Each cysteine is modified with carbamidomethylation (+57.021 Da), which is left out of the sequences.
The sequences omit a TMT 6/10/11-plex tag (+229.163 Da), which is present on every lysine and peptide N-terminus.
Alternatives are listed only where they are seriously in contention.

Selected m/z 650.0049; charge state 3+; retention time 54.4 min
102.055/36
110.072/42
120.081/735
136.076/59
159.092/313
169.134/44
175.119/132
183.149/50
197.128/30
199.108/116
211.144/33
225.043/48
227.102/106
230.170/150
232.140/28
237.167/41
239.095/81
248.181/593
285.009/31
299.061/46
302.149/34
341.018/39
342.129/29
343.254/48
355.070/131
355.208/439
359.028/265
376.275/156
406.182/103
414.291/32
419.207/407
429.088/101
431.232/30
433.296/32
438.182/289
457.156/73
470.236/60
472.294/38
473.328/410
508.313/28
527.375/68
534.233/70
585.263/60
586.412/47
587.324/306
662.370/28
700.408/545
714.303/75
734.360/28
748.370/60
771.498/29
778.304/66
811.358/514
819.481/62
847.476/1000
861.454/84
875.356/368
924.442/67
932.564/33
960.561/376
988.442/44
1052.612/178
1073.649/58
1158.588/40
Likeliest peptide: IEDIFILPEDDPM(ox)R
Confidence in the match: 99%
Formula: C84[13C]4H139N18[15N]O28S | Theoretical neutral mass: 1946.9862 Da | Share of listed intensity explained: 67% | Precursor neutral mass: 1946.993 Da | Residues the ladder does not order: E9-D10, P12-M13
Fragment matches: 175.119 y1, 419.207 y3, 534.233 y4, 778.304 y6, 875.356 y7, 438.182 y7^2, 988.442 y8, 343.254 b1, 472.294 b2, 587.324 b3, 700.408 b4, 847.476 b5, 960.561 b6, 1073.649 b7, 355.208 y3-CH4SO, 470.236 y4-CH4SO, 585.263 y5-CH4SO, 714.303 y6-CH4SO, 811.358 y7-CH4SO, 406.182 y7-CH4SO^2, 924.442 y8-CH4SO, 819.481 a5, 932.564 a6, 183.149 int LP-CO, 199.108 int PE-CO, 211.144 int LP, 227.102 int PE, 342.129 int PED, 457.156 int PEDD, 102.055 imm(E), 120.081 imm(F), 230.170 tag ion

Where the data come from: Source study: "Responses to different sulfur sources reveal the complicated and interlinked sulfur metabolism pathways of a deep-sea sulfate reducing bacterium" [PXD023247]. This one is from Oceanidesulfovibrio marinus. Sample details: run type: fraction series; strain: CS1; material: cells. Protease for the digest: trypsin. Precursors were fragmented using HCD; instrument: Q Exactive Plus.